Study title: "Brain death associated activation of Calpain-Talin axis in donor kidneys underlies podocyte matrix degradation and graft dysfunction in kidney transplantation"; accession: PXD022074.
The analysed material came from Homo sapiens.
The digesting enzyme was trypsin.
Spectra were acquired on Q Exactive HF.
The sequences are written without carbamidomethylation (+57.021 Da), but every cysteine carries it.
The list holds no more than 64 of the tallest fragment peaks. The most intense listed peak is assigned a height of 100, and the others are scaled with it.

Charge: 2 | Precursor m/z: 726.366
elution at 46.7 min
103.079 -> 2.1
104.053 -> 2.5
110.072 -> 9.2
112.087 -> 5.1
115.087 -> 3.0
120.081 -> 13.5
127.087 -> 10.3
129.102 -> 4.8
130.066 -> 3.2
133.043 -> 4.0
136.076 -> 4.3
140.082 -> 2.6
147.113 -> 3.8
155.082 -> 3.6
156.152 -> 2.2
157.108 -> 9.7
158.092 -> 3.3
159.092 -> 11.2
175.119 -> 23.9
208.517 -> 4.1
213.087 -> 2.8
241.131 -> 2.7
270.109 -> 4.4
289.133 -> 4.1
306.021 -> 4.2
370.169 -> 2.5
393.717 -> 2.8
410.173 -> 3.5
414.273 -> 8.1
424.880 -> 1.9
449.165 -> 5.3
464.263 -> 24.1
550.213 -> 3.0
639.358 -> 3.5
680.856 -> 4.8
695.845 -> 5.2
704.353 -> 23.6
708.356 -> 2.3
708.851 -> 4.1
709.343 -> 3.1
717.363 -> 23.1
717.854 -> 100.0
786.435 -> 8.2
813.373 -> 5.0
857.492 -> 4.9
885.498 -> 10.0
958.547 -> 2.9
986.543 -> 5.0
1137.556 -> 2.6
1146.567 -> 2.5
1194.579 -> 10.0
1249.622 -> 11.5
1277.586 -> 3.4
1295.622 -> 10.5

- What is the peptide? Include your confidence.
  RTGPLNFVTCMR
How sure: 99%

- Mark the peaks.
    104.053 imm M
  112.087 imm R-NH3
  120.081 imm F
  127.087 int(GP-CO)
  133.043 imm C(cam)
  155.082 int(GP)
  157.108 y1-H2O
  158.092 y1-NH3
  175.119 y1
  241.131 b2-NH3
  289.133 y2-NH3
  393.717 b7^2
  449.165 y3-NH3
  550.213 y4-NH3
  639.358 b6
  717.363 precursor-H2O^2
  717.854 precursor-NH3^2
  813.373 y6
  885.498 b8
  958.547 a9
  986.543 b9
  1137.556 y9
  1146.567 b10
  1194.579 y10
  1295.622 y11

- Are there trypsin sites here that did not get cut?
  Missed sites: 1, after R1.

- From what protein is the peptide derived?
  Ester hydrolase C11orf54 (C11orf54, Q9H0W9), residues 178 to 189.